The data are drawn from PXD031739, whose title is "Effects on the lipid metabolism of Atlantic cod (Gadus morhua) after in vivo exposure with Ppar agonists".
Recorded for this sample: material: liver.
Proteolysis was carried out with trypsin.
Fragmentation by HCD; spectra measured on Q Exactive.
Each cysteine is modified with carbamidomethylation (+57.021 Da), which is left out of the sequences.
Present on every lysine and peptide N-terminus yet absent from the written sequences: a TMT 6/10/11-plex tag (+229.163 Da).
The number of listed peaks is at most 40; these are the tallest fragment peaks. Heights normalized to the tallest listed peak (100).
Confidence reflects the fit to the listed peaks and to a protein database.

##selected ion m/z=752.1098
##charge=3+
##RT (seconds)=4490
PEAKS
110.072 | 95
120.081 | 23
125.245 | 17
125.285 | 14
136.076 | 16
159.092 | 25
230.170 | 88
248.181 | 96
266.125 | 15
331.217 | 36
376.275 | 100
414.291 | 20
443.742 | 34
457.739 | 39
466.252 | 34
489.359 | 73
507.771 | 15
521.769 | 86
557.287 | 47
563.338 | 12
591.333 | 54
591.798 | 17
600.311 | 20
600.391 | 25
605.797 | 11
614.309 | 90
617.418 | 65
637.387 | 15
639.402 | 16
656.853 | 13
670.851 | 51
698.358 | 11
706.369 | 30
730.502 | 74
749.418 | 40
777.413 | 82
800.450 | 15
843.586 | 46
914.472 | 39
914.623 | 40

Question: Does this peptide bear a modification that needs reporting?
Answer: No, there is none to report.

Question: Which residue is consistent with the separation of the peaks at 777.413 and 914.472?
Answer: The gap comes to 137.059. The residue that fits is histidine (H), residue mass 137.059.

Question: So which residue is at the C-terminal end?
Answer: Lysine, i.e. K.

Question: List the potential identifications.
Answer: TPYWHQANLALLQLK
Est. probability: 99%

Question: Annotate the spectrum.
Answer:
- 376.275: y(1)
- 489.359: y(2)
- 617.418: y(3)
- 730.502: y(4)
- 843.586: y(5)
- 914.623: y(6)
- 331.217: b(1)
- 591.333: b(3)
- 777.413: b(4)
- 914.472: b(5)
- 457.739: b(5)++
- 521.769: b(6)++
- 557.287: b(7)++
- 614.309: b(8)++
- 670.851: b(9)++
- 706.369: b(10)++
- 600.391: y(3)-NH3
- 605.797: b(8)-NH3++
- 563.338: a(3)
- 749.418: a(4)
- 266.125: internal HQ
- 110.072: immonium H
- 136.076: immonium Y
- 159.092: immonium W
- 230.170: whole tag

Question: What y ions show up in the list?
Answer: y1, y2, y3, y4, y5 and y6.

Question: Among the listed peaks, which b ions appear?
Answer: b1, b3, b4, b5, b6, b7, b8, b9 and b10.